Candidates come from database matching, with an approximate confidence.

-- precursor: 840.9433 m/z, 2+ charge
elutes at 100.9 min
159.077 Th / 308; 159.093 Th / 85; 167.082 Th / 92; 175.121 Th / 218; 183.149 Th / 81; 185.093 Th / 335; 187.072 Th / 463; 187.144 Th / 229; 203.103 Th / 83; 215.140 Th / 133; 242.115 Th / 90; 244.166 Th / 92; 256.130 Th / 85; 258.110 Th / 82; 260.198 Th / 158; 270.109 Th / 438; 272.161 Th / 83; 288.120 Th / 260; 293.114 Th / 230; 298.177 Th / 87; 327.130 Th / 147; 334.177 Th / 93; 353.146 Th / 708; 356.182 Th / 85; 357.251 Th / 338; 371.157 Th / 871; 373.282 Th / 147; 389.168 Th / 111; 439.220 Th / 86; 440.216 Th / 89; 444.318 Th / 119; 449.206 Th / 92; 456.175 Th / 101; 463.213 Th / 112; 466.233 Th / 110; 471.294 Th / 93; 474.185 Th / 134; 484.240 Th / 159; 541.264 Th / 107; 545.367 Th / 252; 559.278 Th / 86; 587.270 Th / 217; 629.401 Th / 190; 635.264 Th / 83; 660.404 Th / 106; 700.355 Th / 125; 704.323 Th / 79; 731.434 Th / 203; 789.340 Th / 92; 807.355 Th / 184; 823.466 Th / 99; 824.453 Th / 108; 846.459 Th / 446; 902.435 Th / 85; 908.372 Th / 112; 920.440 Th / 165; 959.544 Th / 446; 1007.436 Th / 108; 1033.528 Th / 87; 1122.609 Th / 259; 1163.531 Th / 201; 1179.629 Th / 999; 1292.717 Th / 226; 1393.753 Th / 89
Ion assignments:
| m/z | ion |
|---|---|
| 260.198 | y2 +IK |
| 373.282 | y3 +L |
| 444.318 | y4 +A |
| 545.367 | y5 +T |
| 731.434 | y7 +AD |
| 846.459 | y8 +D |
| 959.544 | y9 +I |
| 1122.609 | y10 +Y |
| 1179.629 | y11 +G |
| 1292.717 | y12 +L |
| 1393.753 | y13 +T |
| 187.072 | b2 +DA |
| 288.120 | b3 +T |
| 389.168 | b4 +T |
| 559.278 | b6 +LG |
| 270.109 | b3-H2O |
| 371.157 | b4-H2O |
| 484.240 | b5-H2O |
| 541.264 | b6-H2O |
| 704.323 | b7-H2O |
| 159.077 | a2 |
| 185.093 | int(TT-H2O) |
| 187.144 | int(TL-CO) |
| 203.103 | int(TT) |
| 215.140 | int(TL) |
| 272.161 | int(TLG) |
| 334.177 | int(LGY) |
| 449.206 | int(GYID) |
Plausible peptides: {"DATTLGYIDADTALIK": 0.99}
Modifications: none
Calculated monoisotopic mass: 1679.8618 Da
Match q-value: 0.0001

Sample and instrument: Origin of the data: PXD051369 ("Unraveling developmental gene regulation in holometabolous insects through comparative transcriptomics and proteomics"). The analysed material came from Bombyx mori. The peptides result from digestion with trypsin. Acquisition details: instrument Orbitrap Exploris 480, fragmentation HCD.